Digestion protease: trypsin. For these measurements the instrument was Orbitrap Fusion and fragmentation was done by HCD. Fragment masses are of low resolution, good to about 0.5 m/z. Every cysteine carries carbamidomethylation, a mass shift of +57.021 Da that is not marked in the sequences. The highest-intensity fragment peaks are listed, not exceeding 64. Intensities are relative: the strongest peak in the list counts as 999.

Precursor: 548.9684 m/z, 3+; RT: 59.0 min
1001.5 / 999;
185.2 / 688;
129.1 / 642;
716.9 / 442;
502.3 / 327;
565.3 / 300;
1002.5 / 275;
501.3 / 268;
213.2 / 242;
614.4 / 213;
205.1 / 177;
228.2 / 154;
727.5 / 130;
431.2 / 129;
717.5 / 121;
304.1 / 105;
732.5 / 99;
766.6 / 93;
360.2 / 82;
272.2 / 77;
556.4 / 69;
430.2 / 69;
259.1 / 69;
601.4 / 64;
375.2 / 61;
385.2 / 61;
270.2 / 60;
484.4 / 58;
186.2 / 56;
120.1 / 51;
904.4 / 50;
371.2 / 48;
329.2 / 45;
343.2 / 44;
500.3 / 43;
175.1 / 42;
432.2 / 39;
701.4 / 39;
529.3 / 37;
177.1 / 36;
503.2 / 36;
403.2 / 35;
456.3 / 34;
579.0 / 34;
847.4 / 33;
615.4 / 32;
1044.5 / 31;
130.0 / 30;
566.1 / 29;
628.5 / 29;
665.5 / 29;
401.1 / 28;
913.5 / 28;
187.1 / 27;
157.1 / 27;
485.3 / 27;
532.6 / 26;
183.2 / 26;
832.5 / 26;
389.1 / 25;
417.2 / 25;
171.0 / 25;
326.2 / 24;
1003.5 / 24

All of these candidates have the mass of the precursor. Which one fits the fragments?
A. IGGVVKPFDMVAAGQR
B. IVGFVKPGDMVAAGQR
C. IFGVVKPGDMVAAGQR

It's B: IVGFVKPGDMVAAGQR. The matched b and y ions number 13 for A, 20 for B and 17 for C.

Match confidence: confident, 99%
Assignments: 120.1 = imm F; 175.1 = y1+; 185.2 = a2+; 213.2 = b2+; 270.2 = b3+; 343.2 = y3-NH3+; 360.2 = y3+; 417.2 = b4+; 431.2 = y4+; 432.2 = y4+ M+1; 501.3 = y10++; 502.3 = y5+; 503.2 = y5+ M+1; 565.3 = y11++; 601.4 = y6+; 716.9 = y14++; 732.5 = y7+; 766.6 = y15++; 847.4 = y8+; 904.4 = y9+; 913.5 = b9+; 1001.5 = y10+; 1002.5 = y10+ M+1; 1044.5 = b10+